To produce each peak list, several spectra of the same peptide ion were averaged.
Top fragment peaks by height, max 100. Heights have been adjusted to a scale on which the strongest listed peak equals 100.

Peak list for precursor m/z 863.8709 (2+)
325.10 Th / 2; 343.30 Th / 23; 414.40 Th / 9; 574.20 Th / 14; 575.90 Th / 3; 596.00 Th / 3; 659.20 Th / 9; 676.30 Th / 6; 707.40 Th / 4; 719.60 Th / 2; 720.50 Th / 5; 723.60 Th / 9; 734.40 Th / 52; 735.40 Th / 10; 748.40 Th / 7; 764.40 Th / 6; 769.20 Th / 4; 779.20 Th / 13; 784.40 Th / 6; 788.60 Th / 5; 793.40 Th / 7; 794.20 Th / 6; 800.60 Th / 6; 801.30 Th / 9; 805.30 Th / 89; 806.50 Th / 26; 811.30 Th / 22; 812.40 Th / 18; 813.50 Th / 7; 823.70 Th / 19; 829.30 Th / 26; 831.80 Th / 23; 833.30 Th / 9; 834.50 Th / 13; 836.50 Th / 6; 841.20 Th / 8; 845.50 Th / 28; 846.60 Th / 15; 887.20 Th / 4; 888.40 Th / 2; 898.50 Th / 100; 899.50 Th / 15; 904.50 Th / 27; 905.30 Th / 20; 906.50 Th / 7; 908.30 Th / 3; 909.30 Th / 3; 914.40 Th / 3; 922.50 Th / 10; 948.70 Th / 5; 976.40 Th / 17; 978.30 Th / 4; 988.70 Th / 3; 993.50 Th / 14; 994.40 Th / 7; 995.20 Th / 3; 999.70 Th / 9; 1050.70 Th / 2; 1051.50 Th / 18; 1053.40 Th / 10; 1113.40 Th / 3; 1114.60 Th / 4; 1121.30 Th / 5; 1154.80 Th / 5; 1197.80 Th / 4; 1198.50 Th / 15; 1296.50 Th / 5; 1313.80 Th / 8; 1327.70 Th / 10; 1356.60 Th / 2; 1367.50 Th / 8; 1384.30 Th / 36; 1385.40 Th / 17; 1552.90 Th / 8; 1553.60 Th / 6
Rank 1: AVDNEM[+15.9949]FVAC[+57.0215]C[+57.0215]APAR (very high)
Elemental formula: C70H111N21O24S3 | Theoretical neutral mass: 1725.7273 Da | Bond coverage: 10 of 14 | Source protein: Hydrolase C26A3.11 (SPAC26A3.11, Q10166) | Taxon: Schizosaccharomyces pombe
Peak identities: 805.30 (y7); 734.40 (y6); 904.50 (y8); 343.30 (y3); 1051.50 (y9); 976.40 (b9-NH3); 1198.50 (y10); 993.50 (b9); 574.20 (y5); 779.20 (y13^2); 922.50 (b8); 735.40 (y6+i); 1327.70 (y11); 414.40 (y4); 659.20 (b6-NH3); 1367.50 (b12-NH3); 994.40 (b9+i); 676.30 (b6); 1296.50 (b11-NH3); 1356.60 (a12)

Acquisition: In terms of species, the sample is from Schizosaccharomyces pombe. Fragmentation type: CID. Expect fragment mass errors of up to 0.5 m/z.